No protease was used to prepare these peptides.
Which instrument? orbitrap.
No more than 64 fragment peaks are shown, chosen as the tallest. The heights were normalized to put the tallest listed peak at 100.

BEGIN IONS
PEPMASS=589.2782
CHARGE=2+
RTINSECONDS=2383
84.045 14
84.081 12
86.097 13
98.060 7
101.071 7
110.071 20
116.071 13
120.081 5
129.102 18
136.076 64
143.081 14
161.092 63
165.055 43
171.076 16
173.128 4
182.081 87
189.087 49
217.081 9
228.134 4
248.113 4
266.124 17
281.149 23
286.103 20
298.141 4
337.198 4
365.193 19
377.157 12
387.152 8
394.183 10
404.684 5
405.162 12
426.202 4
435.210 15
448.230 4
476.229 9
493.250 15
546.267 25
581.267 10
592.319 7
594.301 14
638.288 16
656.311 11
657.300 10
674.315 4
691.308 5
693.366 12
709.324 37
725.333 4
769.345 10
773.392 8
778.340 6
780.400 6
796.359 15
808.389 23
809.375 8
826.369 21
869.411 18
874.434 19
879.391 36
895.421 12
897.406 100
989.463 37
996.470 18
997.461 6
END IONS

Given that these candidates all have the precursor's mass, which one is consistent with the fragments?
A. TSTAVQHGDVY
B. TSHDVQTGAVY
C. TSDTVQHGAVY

Answer C: TSDTVQHGAVY.

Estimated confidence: 0.99
Marked peaks: Imm-Q-17 at 84.05 | Imm-Q at 101.07 | Imm-H at 110.07 | Imm-Y at 136.08 | a2 at 161.09 | b2-18 at 171.08 | y1 at 182.08 | b2 at 189.09 | int. DT at 217.08 | int. VQ at 228.13 | int. QH at 266.12 | y2 at 281.15 | b3-18 at 286.10 | int. VQH at 365.19 | b4-18 at 387.15 | int. QHGA at 394.18 | b8-18^2 at 404.68 | b4 at 405.16 | y5 at 546.27 | y6-17 at 657.30 | y6 at 674.32 | b7 at 769.35 | y7 at 773.39 | b8 at 826.37 | a9 at 869.41 | y8 at 874.43 | b9-18 at 879.39 | b9 at 897.41 | y9 at 989.46 | b10 at 996.47